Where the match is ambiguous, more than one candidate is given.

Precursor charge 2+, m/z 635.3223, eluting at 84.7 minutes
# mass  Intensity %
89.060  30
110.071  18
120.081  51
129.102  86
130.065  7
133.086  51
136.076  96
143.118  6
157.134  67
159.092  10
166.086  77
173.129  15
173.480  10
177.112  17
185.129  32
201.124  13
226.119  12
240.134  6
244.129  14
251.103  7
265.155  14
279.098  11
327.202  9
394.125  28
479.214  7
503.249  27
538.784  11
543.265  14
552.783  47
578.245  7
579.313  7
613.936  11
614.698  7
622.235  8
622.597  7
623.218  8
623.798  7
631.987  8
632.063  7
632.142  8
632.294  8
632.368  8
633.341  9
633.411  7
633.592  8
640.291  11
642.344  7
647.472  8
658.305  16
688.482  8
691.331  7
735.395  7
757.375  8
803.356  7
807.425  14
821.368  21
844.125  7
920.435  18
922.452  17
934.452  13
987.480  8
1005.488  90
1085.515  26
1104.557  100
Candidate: ALYDDIDKAVF
Confidence: confident, 98%
Other contenders: none
PTMs: none
Monoisotopic mass: 1268.6289 Da
Mass error: +0.9 ppm
Matched intensity: 59%
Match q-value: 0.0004
Species: Homo sapiens
Precursor neutral mass: 1268.630 Da
Peak labels:
ion	m/z
imm(F)	120.081
imm(Y)	136.076
a2	157.134
y1	166.086
b2	185.129
internal DK	244.129
internal YD-CO	251.103
y2	265.155
internal YD	279.098
internal YDD	394.125
b9^2	503.249
y9^2	543.265
b10^2	552.783
b5	578.245
y5	579.313
b6	691.331
y7	807.425
y8	922.452
b8	934.452
b9-H2O	987.480
b9	1005.488
y9	1085.515
b10	1104.557

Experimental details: Biological source: Homo sapiens. Recorded for this sample: run type: fraction series; strain: SK-N-MC expressing HLA-A*02:01; material: cells; health: Ewing sarcoma; treatment: interferon gamma; dose: 100 IU/mL; time: 24 h; extract: HLA class I peptides (bb7.2 immunoprecipitation); fraction: 7. No digest: the peptides were measured without adding a protease. Measured on Orbitrap Fusion (HCD).